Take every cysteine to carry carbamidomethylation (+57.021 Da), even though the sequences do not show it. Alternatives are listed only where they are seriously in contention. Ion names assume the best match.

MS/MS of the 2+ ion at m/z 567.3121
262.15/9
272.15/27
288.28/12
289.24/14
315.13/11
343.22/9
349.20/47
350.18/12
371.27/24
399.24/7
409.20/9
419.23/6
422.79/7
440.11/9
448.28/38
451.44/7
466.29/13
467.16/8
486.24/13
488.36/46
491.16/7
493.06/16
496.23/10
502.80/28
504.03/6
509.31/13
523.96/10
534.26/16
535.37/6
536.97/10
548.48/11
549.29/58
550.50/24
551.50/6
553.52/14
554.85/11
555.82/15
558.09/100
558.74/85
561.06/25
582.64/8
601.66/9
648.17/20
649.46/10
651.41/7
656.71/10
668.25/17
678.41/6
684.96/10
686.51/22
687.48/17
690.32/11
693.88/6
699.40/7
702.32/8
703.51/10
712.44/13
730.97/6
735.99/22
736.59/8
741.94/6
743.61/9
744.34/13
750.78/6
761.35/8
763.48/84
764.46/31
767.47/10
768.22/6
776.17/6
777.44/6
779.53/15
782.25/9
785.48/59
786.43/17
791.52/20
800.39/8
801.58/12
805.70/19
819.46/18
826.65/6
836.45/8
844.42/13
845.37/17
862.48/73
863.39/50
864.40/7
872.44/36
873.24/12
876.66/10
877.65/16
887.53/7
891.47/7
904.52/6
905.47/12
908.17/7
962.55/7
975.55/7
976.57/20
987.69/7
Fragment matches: 262.15 y2 +SR, 349.20 y3 +S, 448.28 y4 +V, 763.48 y7 +DSL, 862.48 y8 +V, 975.55 y9 +I, 488.36 y9++, 523.96 y10++ +A, 272.15 b3 +SAI, 371.27 b4 +V, 486.24 b5 +D, 785.48 b8 +SLV, 872.44 b9 +S, 767.47 b8-H2O, 343.22 a4, 558.09 precursor-H2O++, 350.18 y3 13C, 764.46 y7 13C, 786.43 b8 13C, 863.39 y8 13C, 873.24 b9 13C
Possible identities:
1) SAIVDSLVSSR (0.99)
Chemical formula: C47H84N14O18
Calculated monoisotopic mass: 1132.6088 Da
Precursor error: +0.7 ppm
Intensity explained: 42%
Cleavages seen: 8 of 10
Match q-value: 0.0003
Protein: PROP1-like PPR domain-containing protein (KP509_11G067700, A0A8T2TTI0)
Location: 148-158
Taxon: Ceratopteris richardii

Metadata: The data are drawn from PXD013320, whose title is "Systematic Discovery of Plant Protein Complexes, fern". Sampled organism(s): Ceratopteris richardii. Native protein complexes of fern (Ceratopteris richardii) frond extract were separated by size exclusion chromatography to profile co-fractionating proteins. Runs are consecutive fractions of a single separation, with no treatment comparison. The enzyme used for digestion was trypsin. Data acquired on Orbitrap Fusion. MS2 resolution: low (0.5 m/z tolerance).